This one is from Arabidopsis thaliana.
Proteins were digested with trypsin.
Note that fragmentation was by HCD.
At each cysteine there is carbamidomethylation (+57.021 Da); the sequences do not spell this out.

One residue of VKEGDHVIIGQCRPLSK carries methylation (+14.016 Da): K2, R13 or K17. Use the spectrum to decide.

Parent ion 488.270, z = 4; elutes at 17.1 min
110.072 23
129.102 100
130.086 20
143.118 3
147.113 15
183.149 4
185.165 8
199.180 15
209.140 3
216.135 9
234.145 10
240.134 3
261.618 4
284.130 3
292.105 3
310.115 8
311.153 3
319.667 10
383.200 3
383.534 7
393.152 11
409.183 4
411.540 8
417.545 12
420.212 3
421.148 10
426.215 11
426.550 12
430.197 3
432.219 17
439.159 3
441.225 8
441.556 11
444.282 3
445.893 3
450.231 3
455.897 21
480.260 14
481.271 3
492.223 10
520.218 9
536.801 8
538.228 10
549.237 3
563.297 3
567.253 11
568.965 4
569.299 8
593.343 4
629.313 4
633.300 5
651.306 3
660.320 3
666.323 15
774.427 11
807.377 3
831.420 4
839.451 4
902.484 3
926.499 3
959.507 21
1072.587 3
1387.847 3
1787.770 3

The modification is located at R13, i.e. VKEGDHVIIGQCR[Methyl]PLSK. Modification at R13 explains y1 at 147.113, y2 at 234.145 and y4 at 444.282; modification at K17 does not. What is seen for y8++ at 480.260, b6 at 666.323 and y8 at 959.507 fits R13 and does not fit K2.

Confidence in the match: 90%
Fragment annotation: y1 (147.113), y2 (234.145), y4 (444.282), y6 (774.427), y7 (902.484), y8 (959.507), y8++ (480.260), y9 (1072.587), y9++ (536.801), y10++ (593.343), b6 (666.323), b7++ (383.200), y1-H2O (129.102), y1-NH3 (130.086), y2-H2O (216.135), b12-NH3++ (660.320), GDH internal (310.115), GDHV internal (409.183), KEGD internal (430.197), EGDH internal (439.159), imm. H (110.072)